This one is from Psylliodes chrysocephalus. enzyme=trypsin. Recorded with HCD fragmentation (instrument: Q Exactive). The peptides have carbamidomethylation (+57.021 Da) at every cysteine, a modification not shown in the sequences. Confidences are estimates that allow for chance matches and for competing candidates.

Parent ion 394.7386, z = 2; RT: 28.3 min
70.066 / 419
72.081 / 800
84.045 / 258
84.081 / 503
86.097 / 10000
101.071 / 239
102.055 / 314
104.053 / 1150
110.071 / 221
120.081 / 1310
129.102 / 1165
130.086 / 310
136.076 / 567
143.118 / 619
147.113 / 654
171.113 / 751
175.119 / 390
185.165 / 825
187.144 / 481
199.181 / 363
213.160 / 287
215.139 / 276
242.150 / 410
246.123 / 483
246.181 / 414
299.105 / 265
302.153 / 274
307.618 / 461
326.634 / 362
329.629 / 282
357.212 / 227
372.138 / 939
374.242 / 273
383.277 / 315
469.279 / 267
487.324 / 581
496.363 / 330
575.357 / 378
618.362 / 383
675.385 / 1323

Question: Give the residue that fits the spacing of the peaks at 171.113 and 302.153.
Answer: Peak-to-peak difference 131.040; matches methionine (M), residue mass 131.040.

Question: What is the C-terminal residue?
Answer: Lysine [K].

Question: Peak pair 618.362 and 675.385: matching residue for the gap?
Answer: Peak-to-peak difference 57.023; matches glycine (G), residue mass 57.021.

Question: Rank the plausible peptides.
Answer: LGMLQVK, 99%

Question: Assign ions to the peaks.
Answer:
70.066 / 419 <?>
72.081 / 800 <imm V>
84.045 / 258 <imm Q-NH3>
84.081 / 503 <imm K-NH3>
86.097 / 10000 <imm L/I>
101.071 / 239 <imm Q>
102.055 / 314 <?>
104.053 / 1150 <imm M>
110.071 / 221 <?>
120.081 / 1310 <?>
129.102 / 1165 <y1-H2O>
130.086 / 310 <y1-NH3>
136.076 / 567 <?>
143.118 / 619 <a2>
147.113 / 654 <y1>
171.113 / 751 <b2>
175.119 / 390 <?>
185.165 / 825 <?>
187.144 / 481 <?>
199.181 / 363 <?>
213.160 / 287 <?>
215.139 / 276 <?>
242.150 / 410 <internal-LQ>
246.123 / 483 <?>
246.181 / 414 <y2>
299.105 / 265 <?>
302.153 / 274 <b3>
307.618 / 461 <?>
326.634 / 362 <?>
329.629 / 282 <?>
357.212 / 227 <y3-NH3>
372.138 / 939 <?>
374.242 / 273 <y3>
383.277 / 315 <?>
469.279 / 267 <?>
487.324 / 581 <y4>
496.363 / 330 <?>
575.357 / 378 <?>
618.362 / 383 <y5>
675.385 / 1323 <y6>

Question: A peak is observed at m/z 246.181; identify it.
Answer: Peak at m/z 246.181, assigned y2: the last 2 residues (VK), charge 1+.

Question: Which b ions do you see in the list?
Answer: b2 and b3.